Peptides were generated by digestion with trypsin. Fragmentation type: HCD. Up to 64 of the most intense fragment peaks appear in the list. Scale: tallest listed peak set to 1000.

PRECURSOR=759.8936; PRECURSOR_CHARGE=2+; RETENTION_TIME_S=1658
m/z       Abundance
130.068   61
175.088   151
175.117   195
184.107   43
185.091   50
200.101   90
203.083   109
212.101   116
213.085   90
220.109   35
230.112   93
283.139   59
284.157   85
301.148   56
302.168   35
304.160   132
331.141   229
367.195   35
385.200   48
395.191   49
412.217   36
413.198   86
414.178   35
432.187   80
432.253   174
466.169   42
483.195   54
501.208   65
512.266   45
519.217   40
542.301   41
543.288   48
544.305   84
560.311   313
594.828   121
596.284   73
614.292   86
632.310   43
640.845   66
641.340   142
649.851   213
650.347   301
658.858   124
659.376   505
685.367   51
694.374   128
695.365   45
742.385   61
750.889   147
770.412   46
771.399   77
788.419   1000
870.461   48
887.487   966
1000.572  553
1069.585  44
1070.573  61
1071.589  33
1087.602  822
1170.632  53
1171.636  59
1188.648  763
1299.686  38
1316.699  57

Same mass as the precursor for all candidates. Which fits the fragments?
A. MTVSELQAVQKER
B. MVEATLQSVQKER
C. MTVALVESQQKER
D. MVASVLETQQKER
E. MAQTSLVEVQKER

Answer: E
Number of matched b and y ions: 6 for A, 6 for B, 5 for C, 5 for D and 19 for E.

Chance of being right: 0.99
Labelled peaks:
y1 175.117
y2 304.160
y3 432.253
y4 560.311
y5 659.376
y6 788.419
y7 887.487
y8 1000.572
y9 1087.602
y9^2 544.305
y10 1188.648
y10^2 594.828
y11 1316.699
y11^2 658.858
y12^2 694.374
b2 203.083
b3 331.141
b4 432.187
b5 519.217
y4-H2O 542.301
y4-NH3 543.288
y6-H2O 770.412
y6-NH3 771.399
y7-NH3 870.461
y9-H2O 1069.585
y9-NH3 1070.573
y10-H2O 1170.632
y11-NH3 1299.686
y11-H2O^2 649.851
y11-NH3^2 650.347
y12-H2O^2 685.367
b4-H2O 414.178
b5-H2O 501.208
b6-H2O 614.292
a2 175.088
p-H2O^2 750.889
int. AQ 200.101
int. QT-H2O 212.101
int. QT 230.112
int. AQT-H2O 283.139
int. TSL-H2O 284.157
int. AQT 301.148
int. TSL 302.168
y10-H2O+i 1171.636